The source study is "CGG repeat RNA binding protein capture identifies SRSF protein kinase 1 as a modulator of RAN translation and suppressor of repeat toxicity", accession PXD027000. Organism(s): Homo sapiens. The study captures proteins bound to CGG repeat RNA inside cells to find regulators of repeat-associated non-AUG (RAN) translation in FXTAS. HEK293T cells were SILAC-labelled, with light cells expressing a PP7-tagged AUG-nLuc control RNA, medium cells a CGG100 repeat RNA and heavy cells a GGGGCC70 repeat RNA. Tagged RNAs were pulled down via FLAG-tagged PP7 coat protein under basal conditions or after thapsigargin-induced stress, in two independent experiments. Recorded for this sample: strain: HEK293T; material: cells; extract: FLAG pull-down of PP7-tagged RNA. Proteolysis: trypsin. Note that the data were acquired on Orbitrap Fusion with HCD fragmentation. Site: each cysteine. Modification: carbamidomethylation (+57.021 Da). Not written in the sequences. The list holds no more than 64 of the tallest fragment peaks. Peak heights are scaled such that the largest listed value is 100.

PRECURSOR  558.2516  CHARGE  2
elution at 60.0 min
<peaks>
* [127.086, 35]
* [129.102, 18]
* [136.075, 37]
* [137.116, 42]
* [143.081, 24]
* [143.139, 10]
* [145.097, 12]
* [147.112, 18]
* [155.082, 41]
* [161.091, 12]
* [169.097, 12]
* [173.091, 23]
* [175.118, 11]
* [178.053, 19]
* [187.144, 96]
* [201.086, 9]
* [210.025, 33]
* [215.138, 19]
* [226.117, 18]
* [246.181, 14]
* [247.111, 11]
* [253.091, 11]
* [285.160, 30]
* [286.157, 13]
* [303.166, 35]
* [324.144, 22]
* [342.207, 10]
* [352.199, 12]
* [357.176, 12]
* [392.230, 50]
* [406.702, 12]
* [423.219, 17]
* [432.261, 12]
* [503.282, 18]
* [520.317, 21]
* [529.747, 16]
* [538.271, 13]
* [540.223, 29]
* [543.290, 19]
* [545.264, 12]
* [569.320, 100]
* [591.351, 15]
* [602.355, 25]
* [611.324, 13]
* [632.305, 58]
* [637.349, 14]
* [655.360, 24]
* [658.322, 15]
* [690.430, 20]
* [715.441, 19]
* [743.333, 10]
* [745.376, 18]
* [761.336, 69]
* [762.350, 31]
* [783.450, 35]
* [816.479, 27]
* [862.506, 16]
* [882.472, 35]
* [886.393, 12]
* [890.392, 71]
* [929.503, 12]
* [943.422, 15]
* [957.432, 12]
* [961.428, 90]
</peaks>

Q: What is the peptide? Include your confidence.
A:
1. GPAEESSSWR(+10.01), 0.99

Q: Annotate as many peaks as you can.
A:
a2 127.086
b2 155.082
b3 226.117
y9²⁺ 529.747
y4 545.264
y5 632.305
y6-H2O 743.333
y6 761.336
y7 890.392
y8-H2O 943.422
y8 961.428